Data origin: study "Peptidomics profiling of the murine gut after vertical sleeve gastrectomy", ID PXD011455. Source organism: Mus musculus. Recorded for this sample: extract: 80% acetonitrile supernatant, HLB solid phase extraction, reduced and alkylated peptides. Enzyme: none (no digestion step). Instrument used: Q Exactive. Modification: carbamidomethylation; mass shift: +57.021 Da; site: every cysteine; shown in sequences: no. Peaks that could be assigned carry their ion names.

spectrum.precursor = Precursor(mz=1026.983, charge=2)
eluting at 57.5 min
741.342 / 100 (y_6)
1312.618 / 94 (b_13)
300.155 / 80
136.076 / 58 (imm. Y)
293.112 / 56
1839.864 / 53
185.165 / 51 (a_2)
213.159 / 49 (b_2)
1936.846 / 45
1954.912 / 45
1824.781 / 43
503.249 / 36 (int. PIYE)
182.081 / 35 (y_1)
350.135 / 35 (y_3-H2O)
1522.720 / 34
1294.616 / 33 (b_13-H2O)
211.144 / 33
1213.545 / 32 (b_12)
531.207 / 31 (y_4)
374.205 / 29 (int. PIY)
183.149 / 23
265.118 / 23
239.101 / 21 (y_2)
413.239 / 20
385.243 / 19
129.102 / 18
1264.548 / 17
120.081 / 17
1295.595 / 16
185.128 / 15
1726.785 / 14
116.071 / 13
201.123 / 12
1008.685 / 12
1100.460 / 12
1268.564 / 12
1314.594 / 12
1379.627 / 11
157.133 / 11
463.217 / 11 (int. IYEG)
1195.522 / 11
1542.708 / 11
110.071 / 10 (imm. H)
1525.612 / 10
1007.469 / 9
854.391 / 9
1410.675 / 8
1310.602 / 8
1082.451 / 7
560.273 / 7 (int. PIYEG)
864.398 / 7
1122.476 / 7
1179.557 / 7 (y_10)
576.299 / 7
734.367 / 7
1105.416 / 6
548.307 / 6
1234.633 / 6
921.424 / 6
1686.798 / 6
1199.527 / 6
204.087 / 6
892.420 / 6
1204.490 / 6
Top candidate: IVMDSGDGVTHTVPIYEGY
Match probability: 0.90
Competing matches: none
PTMs: none
Elemental formula: C91H137N21O31S
Backbone bonds with an ion: 7 of 18
Neutral mass: 2051.951 Da